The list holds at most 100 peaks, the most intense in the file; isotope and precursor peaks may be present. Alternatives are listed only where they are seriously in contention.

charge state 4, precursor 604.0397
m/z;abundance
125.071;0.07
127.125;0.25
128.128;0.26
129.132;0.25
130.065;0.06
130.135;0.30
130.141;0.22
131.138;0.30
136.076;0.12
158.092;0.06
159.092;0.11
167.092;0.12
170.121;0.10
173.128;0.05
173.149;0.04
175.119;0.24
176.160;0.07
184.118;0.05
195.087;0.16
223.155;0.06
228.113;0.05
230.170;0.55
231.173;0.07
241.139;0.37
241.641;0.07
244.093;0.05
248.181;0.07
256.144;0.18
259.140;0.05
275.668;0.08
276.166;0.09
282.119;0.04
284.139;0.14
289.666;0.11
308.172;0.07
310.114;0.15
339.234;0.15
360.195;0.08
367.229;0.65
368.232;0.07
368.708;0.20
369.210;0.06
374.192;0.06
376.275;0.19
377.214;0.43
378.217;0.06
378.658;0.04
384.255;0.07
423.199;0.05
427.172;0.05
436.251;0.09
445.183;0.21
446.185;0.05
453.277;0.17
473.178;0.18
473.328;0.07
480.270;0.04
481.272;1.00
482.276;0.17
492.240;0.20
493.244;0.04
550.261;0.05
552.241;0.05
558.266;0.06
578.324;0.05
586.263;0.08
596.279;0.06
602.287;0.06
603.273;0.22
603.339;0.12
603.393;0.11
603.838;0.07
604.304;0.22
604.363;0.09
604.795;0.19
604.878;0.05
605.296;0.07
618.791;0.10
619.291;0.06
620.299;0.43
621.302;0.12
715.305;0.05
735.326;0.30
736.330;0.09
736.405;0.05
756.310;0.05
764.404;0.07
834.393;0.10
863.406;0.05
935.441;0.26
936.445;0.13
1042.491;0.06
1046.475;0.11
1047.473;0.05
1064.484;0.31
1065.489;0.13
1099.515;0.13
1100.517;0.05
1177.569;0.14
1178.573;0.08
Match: (tmt)-HNPWYN(deam)GHIETVDQDTTR (0.99)
Mods: a TMT 6/10/11-plex tag on the N-terminus and deamidation on N6; Chemical formula: C102[13C]4H154N29[15N]O35; Calculated mass: 2412.1297 Da; Precursor error: -0.0 ppm; Explained intensity: 76%; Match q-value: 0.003; Source protein: Hemocyanin type 1 (A0A7R6RYX0); Position in protein: 973-990; Stretches of unproven order: Y5-N6
Labelled peaks:
127.125	reporter
128.128	reporter
129.132	reporter
130.135	reporter
130.141	reporter
131.138	reporter
136.076	imm(Y)
158.092	y_1-NH3
159.092	imm(W)
167.092	GH-CO internal
175.119	y_1
184.118	b_1^2+
195.087	GH internal
230.170	cleaved tag
231.173	cleaved tag 13C
241.139	b_2^2+
241.641	b_2^2+ 13C
244.093	DQ internal
256.144	PW-CO internal
259.140	y_2-NH3
276.166	y_2
284.139	PW internal
289.666	b_3^2+
308.172	GHI internal
310.114	N(deam)GH internal
339.234	a_1
367.229	b_1
368.232	b_1 13C
374.192	b_4-NH3^2+
377.214	y_3
378.217	y_3 13C
423.199	N(deam)GHI internal
446.185	QDTT internal
453.277	a_2
473.178	YN(deam)GH internal
481.272	b_2
482.276	b_2 13C
492.240	y_4
493.244	y_4 13C
550.261	b_7^2+
578.324	b_3
602.287	y_5-H2O
618.791	b_8^2+
619.291	b_8^2+ 13C
620.299	y_5
621.302	y_5 13C
735.326	y_6
736.330	y_6 13C
736.405	a_4
756.310	PWYN(deam)GH internal
764.404	b_4
834.393	y_7
935.441	y_8
936.445	y_8 13C
1042.491	b_6
1046.475	y_9-H2O
1047.473	y_9-H2O 13C
1064.484	y_9
1065.489	y_9 13C
1099.515	b_7
1100.517	b_7 13C
1177.569	y_10
1178.573	y_10 13C

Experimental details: Sampled organism(s): Haliotis discus hannai. The enzyme used for digestion was trypsin. The mass spectrometer used was LTQ FT, with HCD as the fragmentation method.